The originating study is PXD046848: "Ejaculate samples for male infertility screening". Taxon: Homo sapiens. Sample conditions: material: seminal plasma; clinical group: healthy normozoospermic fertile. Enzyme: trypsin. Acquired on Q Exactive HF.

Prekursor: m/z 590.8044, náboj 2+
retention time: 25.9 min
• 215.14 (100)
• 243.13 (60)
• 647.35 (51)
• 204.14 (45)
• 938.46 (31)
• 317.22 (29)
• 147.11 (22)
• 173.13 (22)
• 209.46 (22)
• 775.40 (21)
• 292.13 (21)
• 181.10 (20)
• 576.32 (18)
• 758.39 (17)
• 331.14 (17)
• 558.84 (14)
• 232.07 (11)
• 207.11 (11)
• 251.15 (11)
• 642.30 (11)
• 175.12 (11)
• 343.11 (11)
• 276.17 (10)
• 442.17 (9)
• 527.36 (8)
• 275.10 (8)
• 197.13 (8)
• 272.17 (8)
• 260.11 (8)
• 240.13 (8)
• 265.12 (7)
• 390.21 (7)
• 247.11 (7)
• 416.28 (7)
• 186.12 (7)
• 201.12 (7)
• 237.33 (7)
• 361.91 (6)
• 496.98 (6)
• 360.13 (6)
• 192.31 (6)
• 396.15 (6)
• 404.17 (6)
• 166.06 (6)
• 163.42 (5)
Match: LEYQAC[Carbamidomethyl]VLGK
Match probability: 99%
PTMs: carbamidomethylation on C6 | Formula: C52H85N13O16S | Monoisotopic mass: 1179.5958 Da | Mass error: -1.3 ppm | Bond coverage: 8 of 9 | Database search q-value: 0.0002 | Protein: Testican-3 (SPOCK3, Q9BQ16) | Precursor neutral mass: 1179.594 Da
Fragment assignments: y1 (147.11), y2-H2O (186.12), y2 (204.14), a2 (215.14), int(AC[Carbamidomethyl]) (232.07), b2 (243.13), int(C[Carbamidomethyl]V) (260.11), int(YQ) (292.13), y3 (317.22), int(AC[Carbamidomethyl]V) (331.14), int(QAC[Carbamidomethyl]) (360.13), y4 (416.28), y5 (576.32), y6 (647.35), y7-NH3 (758.39), y7 (775.40), y8 (938.46)